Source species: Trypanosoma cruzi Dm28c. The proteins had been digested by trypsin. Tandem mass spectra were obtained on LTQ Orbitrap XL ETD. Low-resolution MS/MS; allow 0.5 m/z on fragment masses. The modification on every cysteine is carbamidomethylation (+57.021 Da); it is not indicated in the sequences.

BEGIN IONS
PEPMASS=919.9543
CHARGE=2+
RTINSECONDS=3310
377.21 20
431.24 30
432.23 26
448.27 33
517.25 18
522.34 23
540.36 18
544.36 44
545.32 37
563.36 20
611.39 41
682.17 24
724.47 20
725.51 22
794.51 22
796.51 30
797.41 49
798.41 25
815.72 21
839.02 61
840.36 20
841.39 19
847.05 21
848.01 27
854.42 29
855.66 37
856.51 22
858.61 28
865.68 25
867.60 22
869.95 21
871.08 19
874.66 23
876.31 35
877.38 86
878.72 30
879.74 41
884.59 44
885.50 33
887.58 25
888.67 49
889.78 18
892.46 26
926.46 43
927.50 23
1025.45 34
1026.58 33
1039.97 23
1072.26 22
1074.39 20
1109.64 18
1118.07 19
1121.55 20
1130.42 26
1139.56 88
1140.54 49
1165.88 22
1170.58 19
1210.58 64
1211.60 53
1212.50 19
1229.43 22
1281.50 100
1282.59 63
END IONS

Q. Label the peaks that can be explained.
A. 377.21 y3 | 448.27 y4 | 611.39 y5 | 724.47 y6 | 926.46 y8 | 1025.45 y9 | 1139.56 y10 | 1210.58 y11 | 1281.50 y12 | 855.66 y16++ | 1121.55 y10-H2O | 540.36 b5-H2O | 431.24 a4 or y4-NH3 | 927.50 y8 isotope | 1140.54 y10 isotope | 1211.60 y11 isotope | 1282.59 y12 isotope

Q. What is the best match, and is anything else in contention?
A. ELESVAANVSDLYATEK
How sure: very high, 99%

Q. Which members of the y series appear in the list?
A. y3, y4, y5, y6, y8, y9, y10, y11, y12 and y16.

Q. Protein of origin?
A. Uncharacterized protein (TCDM_05787, V5AXX8), residues 393 to 409.

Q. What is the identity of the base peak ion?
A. Ion y12 is the peak at m/z 1281.50: the last 12 residues (AANVSDLYATEK), charge 1+.